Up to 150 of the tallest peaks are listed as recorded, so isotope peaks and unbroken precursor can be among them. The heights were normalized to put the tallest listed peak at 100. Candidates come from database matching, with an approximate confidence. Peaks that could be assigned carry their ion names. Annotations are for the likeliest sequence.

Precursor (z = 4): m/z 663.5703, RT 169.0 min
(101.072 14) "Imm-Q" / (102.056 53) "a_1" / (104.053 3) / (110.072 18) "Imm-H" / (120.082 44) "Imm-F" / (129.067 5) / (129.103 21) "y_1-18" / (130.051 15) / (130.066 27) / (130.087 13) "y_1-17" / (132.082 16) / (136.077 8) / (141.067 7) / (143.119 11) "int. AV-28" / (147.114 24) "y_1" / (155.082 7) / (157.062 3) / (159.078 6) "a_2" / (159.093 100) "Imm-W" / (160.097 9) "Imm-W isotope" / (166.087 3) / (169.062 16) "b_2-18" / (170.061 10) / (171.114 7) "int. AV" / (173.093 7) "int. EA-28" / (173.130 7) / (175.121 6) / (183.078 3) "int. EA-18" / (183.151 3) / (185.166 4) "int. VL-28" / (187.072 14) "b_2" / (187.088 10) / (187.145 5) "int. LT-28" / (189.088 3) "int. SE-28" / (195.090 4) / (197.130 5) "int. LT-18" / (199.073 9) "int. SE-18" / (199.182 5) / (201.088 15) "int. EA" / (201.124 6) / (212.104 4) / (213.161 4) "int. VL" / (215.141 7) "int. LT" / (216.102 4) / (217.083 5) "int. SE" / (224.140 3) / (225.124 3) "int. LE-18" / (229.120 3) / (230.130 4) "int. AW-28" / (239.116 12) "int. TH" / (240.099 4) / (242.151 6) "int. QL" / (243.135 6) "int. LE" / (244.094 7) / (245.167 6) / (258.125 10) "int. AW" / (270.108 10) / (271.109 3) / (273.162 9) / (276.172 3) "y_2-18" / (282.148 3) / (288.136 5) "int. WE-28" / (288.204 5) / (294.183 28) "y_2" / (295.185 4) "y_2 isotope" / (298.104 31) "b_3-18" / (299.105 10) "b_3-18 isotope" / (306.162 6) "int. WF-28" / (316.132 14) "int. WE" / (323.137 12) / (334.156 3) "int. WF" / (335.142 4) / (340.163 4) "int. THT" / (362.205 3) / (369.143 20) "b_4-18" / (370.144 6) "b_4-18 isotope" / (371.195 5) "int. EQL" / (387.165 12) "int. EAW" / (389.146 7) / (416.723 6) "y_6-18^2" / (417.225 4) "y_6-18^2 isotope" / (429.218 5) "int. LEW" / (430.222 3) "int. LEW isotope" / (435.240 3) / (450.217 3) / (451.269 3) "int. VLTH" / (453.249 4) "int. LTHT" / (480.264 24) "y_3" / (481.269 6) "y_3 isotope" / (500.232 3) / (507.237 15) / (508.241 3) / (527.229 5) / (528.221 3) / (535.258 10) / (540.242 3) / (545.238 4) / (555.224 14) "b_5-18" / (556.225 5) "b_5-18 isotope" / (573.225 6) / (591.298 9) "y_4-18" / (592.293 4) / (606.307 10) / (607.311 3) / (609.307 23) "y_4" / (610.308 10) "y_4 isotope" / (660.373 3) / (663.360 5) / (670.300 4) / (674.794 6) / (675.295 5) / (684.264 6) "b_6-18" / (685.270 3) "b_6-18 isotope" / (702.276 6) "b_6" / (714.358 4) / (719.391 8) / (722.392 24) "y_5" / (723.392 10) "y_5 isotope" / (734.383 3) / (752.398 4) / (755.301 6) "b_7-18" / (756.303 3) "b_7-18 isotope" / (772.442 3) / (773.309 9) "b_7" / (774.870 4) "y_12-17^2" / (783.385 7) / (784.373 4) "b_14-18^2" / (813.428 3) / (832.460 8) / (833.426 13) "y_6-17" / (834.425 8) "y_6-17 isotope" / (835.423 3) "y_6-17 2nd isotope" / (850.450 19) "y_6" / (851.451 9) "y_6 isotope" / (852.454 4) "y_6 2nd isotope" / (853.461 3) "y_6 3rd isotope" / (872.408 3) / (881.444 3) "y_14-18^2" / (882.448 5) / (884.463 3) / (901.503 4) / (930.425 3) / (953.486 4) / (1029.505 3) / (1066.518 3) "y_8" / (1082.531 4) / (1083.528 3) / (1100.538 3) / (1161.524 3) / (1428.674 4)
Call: EGEAWEAVLTHTFNSEQLEWFK (confidence 0.99)
Molecular formula: C122H171N29O38 | Monoisotopic mass: 2650.2340 Da | Precursor mass error: +6.8 ppm | Cleavages seen: 10 of 21 | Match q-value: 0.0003 | Neutral mass: 2650.252 Da | Order not fixed by the main ion series: E1-G2, E3-E6, V8-N14, S15-E16

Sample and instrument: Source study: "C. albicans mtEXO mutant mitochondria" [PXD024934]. The analysed material came from Candida albicans. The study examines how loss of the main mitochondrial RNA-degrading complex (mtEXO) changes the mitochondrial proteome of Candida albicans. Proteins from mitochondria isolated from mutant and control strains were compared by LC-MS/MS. Recorded for this sample: material: isolated mitochondria; extract: FASP trypsin digest. The sample was digested using trypsin. These are HCD spectra acquired on LTQ Orbitrap Elite.